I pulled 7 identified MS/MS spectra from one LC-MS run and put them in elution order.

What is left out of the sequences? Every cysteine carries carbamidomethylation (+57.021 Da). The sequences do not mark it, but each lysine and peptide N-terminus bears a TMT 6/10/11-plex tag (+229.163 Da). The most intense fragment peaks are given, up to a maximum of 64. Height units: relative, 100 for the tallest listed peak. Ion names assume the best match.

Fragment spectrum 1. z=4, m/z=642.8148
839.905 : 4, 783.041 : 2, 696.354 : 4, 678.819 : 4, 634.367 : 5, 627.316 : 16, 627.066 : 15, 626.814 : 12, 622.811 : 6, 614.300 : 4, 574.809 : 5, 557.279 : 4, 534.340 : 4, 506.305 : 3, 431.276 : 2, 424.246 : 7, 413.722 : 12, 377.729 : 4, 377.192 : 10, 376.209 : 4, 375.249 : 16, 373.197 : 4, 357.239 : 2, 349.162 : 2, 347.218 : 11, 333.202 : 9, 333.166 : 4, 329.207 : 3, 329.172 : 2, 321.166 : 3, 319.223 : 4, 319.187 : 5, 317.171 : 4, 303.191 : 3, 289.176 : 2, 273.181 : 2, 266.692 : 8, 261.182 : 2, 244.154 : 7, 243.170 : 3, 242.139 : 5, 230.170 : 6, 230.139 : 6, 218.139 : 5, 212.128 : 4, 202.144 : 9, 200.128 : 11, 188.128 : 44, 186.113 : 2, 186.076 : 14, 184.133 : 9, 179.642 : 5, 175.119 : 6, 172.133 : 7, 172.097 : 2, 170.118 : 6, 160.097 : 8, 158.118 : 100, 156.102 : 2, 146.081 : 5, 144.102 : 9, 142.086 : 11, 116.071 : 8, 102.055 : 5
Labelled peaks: 175.119 = y1, 266.692 = y2(2+), 424.246 = y5(2+), 574.809 = y8(2+), 696.354 = y10(2+), 839.905 = y13(2+), 626.814 = prec-CH4SO(4+), 102.055 = E immonium, 230.170 = whole tag, 627.066 = prec-CH4SO(4+)+i, 627.316 = prec-CH4SO(4+)+2i
Peptide: RM[Oxidation]QNDSAENETAEGEEKR
Probability correct: 90%
Calculated mass: 2567.2288 Da; Intensity explained: 17%; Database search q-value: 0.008; Precursor neutral mass: 2567.230 Da

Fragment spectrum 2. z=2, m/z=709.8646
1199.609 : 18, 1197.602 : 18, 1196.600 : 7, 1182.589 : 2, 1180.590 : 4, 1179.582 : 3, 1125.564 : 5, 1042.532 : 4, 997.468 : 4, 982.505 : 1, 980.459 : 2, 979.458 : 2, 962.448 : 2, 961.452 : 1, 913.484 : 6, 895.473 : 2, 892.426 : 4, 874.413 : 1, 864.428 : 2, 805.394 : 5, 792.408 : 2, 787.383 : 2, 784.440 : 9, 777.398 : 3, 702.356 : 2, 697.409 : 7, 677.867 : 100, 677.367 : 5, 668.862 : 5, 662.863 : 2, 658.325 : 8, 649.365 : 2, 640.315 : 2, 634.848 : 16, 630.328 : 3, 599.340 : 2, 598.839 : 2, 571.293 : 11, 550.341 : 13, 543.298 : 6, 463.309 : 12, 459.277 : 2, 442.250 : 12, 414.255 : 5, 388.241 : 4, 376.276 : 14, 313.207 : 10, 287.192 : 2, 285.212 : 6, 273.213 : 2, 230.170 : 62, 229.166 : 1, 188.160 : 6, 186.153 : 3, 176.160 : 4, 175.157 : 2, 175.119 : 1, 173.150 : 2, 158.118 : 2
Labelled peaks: 376.276 = y1, 463.309 = y2, 550.341 = y3, 697.409 = y4, 784.440 = y5, 913.484 = y6, 1042.532 = y7, 895.473 = y6-H2O, 442.250 = b2-CH4SO, 571.293 = b3-CH4SO, 658.325 = b4-CH4SO, 805.394 = b5-CH4SO, 892.426 = b6-CH4SO, 979.458 = b7-CH4SO, 677.867 = prec-CH4SO(2+), 230.170 = whole tag, 980.459 = b7-CH4SO+i
Peptide: M[Oxidation]EESFSSK
Probability correct: 90%
Calculated mass: 1417.7165 Da; Intensity explained: 61%; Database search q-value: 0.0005; Precursor neutral mass: 1417.715 Da

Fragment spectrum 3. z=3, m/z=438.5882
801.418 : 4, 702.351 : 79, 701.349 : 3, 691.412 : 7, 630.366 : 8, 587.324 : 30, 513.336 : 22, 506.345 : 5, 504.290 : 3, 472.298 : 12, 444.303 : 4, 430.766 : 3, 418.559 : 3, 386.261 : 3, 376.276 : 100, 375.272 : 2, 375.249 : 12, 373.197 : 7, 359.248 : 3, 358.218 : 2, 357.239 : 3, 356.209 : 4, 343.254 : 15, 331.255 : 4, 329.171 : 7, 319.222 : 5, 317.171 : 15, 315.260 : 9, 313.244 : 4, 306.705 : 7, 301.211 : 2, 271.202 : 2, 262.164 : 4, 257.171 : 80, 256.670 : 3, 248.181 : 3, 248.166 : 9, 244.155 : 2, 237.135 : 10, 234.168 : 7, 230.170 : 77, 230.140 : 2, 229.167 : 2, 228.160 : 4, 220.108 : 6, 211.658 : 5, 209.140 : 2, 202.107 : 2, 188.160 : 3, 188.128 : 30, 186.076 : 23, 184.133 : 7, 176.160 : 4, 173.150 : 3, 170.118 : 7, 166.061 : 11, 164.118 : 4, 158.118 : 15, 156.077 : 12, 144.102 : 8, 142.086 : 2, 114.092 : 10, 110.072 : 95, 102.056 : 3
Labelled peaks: 376.276 = y1, 513.336 = y2, 257.171 = y2(2+), 306.705 = y3(2+), 343.254 = b1, 472.298 = b2, 587.324 = b3, 702.351 = b4, 801.418 = b5, 359.248 = y1-NH3, 315.260 = a1, 444.303 = a2, 209.140 = int(VH-CO), 237.135 = int(VH), 102.056 = E immonium, 110.072 = H immonium, 230.170 = whole tag
Peptide: LEDDVHK
Probability correct: 99%
Calculated mass: 1312.7393 Da; Intensity explained: 66%; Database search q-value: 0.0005; Precursor neutral mass: 1312.743 Da

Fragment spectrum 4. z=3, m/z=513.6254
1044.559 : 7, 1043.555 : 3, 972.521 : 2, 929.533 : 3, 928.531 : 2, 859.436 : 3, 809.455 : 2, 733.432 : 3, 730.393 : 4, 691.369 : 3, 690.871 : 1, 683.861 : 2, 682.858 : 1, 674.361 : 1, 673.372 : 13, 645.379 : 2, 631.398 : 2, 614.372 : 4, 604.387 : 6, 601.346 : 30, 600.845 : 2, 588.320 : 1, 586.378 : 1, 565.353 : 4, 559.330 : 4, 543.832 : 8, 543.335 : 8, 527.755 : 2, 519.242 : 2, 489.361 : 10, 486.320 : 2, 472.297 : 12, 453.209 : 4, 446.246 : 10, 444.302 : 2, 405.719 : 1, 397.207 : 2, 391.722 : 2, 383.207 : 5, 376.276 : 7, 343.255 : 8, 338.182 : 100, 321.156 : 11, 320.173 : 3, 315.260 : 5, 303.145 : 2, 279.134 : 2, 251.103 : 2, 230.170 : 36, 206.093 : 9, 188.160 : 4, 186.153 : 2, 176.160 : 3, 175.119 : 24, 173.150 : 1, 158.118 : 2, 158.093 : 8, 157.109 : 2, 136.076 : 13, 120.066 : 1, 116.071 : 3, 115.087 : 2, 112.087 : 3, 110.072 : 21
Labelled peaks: 175.119 = y1, 338.182 = y2, 453.209 = y3, 343.255 = b1, 472.297 = b2, 543.335 = b3, 614.372 = b4, 486.320 = b5(2+), 543.832 = b6(2+), 601.346 = b7(2+), 157.109 = y1-H2O, 158.093 = y1-NH3, 320.173 = y2-H2O, 321.156 = y2-NH3, 674.361 = b8-NH3(2+), 315.260 = a1, 444.302 = a2, 586.378 = a4, 588.320 = int(KDD), 112.087 = R-NH3 immonium, 136.076 = Y immonium, 230.170 = whole tag
Peptide: LEAAKDDYR
Probability correct: 99%
Calculated mass: 1537.8506 Da; Intensity explained: 64%; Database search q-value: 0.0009; Precursor neutral mass: 1537.854 Da

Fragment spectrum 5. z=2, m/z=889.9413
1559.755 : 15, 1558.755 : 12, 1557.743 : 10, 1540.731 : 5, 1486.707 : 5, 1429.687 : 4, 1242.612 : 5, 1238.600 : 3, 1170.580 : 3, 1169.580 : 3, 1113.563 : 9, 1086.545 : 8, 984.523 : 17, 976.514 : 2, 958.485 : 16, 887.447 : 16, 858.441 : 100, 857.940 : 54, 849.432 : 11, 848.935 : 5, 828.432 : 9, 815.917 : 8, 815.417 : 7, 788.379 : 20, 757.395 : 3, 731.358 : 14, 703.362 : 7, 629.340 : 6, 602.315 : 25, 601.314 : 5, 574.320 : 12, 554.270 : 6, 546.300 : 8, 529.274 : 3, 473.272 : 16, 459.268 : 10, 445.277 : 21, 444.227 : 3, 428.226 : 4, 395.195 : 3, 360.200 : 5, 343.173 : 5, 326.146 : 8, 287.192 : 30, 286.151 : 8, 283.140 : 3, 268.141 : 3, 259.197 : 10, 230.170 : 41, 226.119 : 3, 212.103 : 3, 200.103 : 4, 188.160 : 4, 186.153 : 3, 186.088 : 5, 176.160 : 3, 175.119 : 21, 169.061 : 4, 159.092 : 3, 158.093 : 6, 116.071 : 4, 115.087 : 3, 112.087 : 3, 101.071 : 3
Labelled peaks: 175.119 = y1, 360.200 = y3, 459.268 = y4, 546.300 = y5, 287.192 = b1, 473.272 = b2, 602.315 = b3, 731.358 = b4, 788.379 = b5, 887.447 = b6, 958.485 = b7, 1086.545 = b8, 158.093 = y1-NH3, 286.151 = y2-NH3, 343.173 = y3-NH3, 529.274 = y5-NH3, 629.340 = y6-CH4SO, 757.395 = y7-CH4SO, 828.432 = y8-CH4SO, 984.523 = y10-CH4SO, 1113.563 = y11-CH4SO, 1242.612 = y12-CH4SO, 1169.580 = b9-CH4SO, 259.197 = a1, 445.277 = a2, 574.320 = a3, 703.362 = a4, 857.940 = prec-CH4SO(2+), 101.071 = Q immonium, 112.087 = R-NH3 immonium, 159.092 = W immonium, 230.170 = whole tag, 858.441 = prec-CH4SO(2+)+i, 1170.580 = b9-CH4SO+i
Peptide: GWEEGVAQM[Oxidation]SVGQR
Probability correct: 99%
Calculated mass: 1777.8620 Da; Intensity explained: 77%; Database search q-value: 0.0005; Precursor neutral mass: 1777.868 Da

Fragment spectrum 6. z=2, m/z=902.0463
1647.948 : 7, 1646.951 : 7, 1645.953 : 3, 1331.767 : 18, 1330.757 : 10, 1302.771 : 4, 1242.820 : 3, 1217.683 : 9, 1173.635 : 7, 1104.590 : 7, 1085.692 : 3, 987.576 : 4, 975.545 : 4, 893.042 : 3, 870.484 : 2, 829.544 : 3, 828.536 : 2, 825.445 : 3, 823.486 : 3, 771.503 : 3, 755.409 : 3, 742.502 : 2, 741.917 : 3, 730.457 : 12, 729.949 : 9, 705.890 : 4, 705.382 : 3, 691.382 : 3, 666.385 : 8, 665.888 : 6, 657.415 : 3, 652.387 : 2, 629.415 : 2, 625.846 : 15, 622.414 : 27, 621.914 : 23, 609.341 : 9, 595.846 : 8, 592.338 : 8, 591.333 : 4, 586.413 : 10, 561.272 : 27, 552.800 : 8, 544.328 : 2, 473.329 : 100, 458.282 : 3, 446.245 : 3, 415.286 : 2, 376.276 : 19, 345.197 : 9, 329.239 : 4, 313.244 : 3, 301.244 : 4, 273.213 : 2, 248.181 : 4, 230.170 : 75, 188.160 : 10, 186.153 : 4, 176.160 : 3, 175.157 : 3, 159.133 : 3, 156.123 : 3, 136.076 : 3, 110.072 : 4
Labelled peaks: 376.276 = y1, 473.329 = y2, 586.413 = y3, 828.536 = y5, 1242.820 = y7, 621.914 = y7(2+), 729.949 = y9(2+), 345.197 = b1, 446.245 = b2, 561.272 = b3, 975.545 = b5, 1104.590 = b6, 552.800 = b6(2+), 1217.683 = b7, 609.341 = b7(2+), 1330.757 = b8, 665.888 = b8(2+), 1302.771 = a8, 893.042 = prec-H2O(2+), 415.286 = int(GK), 544.328 = int(GKE), 657.415 = int(GKEL), 230.170 = whole tag, 622.414 = y7(2+)+i, 666.385 = b8(2+)+i, 730.457 = y9(2+)+i
Peptide: DTDGKELLPK
Probability correct: 99%
Calculated mass: 1802.0758 Da; Intensity explained: 70%; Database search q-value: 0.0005; Precursor neutral mass: 1802.078 Da

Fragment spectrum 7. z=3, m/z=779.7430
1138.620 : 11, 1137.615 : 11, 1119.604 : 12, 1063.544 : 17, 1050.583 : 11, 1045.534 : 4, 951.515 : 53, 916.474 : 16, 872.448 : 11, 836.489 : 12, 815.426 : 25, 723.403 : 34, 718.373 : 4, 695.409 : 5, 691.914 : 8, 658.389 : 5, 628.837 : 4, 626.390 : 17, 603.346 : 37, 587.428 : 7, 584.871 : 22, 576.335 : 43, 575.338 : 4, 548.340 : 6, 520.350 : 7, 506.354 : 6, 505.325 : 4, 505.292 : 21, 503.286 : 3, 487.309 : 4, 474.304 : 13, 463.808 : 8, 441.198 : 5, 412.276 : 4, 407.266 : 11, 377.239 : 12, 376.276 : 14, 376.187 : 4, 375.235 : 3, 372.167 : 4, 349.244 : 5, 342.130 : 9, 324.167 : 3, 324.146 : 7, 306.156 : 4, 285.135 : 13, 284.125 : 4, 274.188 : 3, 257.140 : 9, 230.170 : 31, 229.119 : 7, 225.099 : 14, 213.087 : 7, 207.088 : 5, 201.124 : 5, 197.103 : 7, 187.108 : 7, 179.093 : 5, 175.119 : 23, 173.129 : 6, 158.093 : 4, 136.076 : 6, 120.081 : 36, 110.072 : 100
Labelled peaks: 175.119 = y1, 274.188 = y2, 375.235 = y3, 474.304 = y4, 603.346 = y5, 718.373 = y6, 815.426 = y7, 916.474 = y8, 1063.544 = y9, 377.239 = b1, 576.335 = b3, 723.403 = b4, 836.489 = b5, 951.515 = b6, 1050.583 = b7, 1137.615 = b8, 158.093 = y1-NH3, 1045.534 = y9-H2O, 1119.604 = b8-H2O, 628.837 = b9-H2O(2+), 349.244 = a1, 548.340 = a3, 695.409 = a4, 173.129 = int(VT-CO), 187.108 = int(VS), 197.103 = int(SH-CO), 201.124 = int(VT), 207.088 = int(SH-H2O), 213.087 = int(PD), 225.099 = int(SH), 229.119 = int(LD), 257.140 = int(HF-CO), 285.135 = int(HF), 306.156 = int(VSH-H2O), 324.167 = int(VSH), 342.130 = int(PDE), 372.167 = int(SHF), 376.187 = int(FLD), 441.198 = int(PDEV), 110.072 = H immonium, 120.081 = F immonium, 230.170 = whole tag, 1138.620 = b8+i
Peptide: FQAFLDVSHFTPDEVTVR
Probability correct: 99%
Calculated mass: 2336.2004 Da; Intensity explained: 78%; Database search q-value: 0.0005; Precursor neutral mass: 2336.207 Da

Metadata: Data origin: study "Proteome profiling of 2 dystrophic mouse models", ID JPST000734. The sample originates from Mus musculus. The proteins underwent trypsin digestion. Peptides were fragmented with HCD and the spectra were recorded on Q Exactive.